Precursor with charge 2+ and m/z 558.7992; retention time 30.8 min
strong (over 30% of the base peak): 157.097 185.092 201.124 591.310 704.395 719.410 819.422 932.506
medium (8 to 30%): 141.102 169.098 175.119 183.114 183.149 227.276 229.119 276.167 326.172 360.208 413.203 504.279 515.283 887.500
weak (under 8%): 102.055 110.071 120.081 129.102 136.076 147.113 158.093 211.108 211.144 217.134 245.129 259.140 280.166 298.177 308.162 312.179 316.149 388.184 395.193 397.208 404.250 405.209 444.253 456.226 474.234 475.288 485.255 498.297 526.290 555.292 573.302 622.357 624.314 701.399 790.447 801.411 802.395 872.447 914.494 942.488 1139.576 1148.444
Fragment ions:
175.119: y1 +R
276.167: y2 +T
405.209: y3 +E
504.279: y4 +V
591.310: y5 +S
704.395: y6 +L
819.422: y7 +D
932.506: y8 +I
515.283: y9^2+ +P
185.092: b2 +SP
298.177: b3 +I
413.203: b4 +D
526.290: b5 +L
942.488: b9
158.093: y1-NH3
259.140: y2-NH3
388.184: y3-NH3
573.302: y5-H2O
801.411: y7-H2O
802.395: y7-NH3
914.494: y8-H2O
280.166: b3-H2O
395.193: b4-H2O
157.097: a2
498.297: a5
183.114: internal-LS-H2O
183.149: internal-PI-CO
201.124: internal-LS
211.144: internal-PI
229.119: internal-ID
316.149: internal-DLS
326.172: internal-PID
102.055: immonium E
Match: SPIDLSVETR, 99%
Calculated mass: 1115.5823 Da
Precursor mass error: +1.4 ppm
Intensity explained: 71%
Bonds covered: 9 of 9
Precursor neutral mass: 1115.584 Da
Order not shown by the fragments: none

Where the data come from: The protease here was trypsin. Fragmentation used: HCD.